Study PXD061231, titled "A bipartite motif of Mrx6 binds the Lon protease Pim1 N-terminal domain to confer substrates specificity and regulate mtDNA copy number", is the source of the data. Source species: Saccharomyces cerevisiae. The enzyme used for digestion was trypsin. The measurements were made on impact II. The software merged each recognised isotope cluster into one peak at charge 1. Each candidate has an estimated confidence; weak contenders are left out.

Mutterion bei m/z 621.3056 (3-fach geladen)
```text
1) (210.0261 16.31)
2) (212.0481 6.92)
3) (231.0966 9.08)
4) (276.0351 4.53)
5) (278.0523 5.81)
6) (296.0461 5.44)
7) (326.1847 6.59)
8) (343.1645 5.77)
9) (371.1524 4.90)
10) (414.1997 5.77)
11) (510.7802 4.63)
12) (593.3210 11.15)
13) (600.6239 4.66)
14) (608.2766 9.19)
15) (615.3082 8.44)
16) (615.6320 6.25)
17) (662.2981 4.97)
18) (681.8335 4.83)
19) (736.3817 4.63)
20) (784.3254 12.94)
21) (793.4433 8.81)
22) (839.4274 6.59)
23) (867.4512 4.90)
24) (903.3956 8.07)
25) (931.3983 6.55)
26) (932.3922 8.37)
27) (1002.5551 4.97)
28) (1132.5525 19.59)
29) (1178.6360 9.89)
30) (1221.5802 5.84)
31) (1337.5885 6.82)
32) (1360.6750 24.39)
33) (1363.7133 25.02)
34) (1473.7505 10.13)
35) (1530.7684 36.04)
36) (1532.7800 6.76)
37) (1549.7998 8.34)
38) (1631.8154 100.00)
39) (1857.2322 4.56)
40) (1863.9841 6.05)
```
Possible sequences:
#1 TETGIDLENDRMAIQR - 90%
Modified residues: none
Monoisotopic mass: 1860.9000 Da
Precursor mass error: -2.7 ppm
Explained intensity: 48%
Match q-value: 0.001
Protein match: Import motor subunit, mitochondrial (SSC1, P0CS90)
Position in protein: 269-284
Organism: Saccharomyces cerevisiae
Measured neutral mass: 1860.895 Da
Order not shown by the fragments: T1-E2, D6-L7, E8-R16
Annotated peaks: 231.0966 [b2], 371.1524 [b4-H2O], 615.3082 [prec-H2O^3], 615.6320 [prec-NH3^3], 1132.5525 [y9], 1360.6750 [y11], 1473.7505 [y12], 1530.7684 [y13], 1631.8154 [y14]